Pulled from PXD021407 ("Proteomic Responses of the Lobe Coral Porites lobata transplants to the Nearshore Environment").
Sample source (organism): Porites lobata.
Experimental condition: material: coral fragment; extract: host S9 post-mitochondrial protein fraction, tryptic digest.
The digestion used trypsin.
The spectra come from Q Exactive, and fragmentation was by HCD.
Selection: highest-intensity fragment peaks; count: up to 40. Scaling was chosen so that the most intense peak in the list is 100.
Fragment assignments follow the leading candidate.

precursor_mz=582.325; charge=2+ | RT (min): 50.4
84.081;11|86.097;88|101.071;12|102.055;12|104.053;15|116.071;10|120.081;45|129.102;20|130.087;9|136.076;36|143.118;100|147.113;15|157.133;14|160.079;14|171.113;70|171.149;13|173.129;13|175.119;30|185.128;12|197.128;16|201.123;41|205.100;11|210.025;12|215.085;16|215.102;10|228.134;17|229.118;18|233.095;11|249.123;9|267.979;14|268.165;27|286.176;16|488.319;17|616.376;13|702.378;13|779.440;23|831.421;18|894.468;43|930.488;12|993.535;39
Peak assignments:
a2: 143.118
imm(L/I): 86.097
b2: 171.113
y7: 894.468
int. TV: 201.123
y8: 993.535
imm(Y): 136.076
y1: 175.119
y6: 779.440
y4: 488.319
y5: 616.376
int. TV-CO: 173.129
imm(Q): 101.071
int. VD: 215.102
Candidate: AVVDYQTVIR
Assignment confidence: almost certain
Mods: none
Elemental formula: C52H86N14O16
Cleavages seen: 6 of 9
Source protein: S-adenosylmethionine synthase (PLOB_00009151, A0ABN8QQM8)
Protein positions: 91-100
Taxon: Porites lobata
Neutral mass: 1162.635 Da
Residues the ladder does not order: A1-V2, T7-I9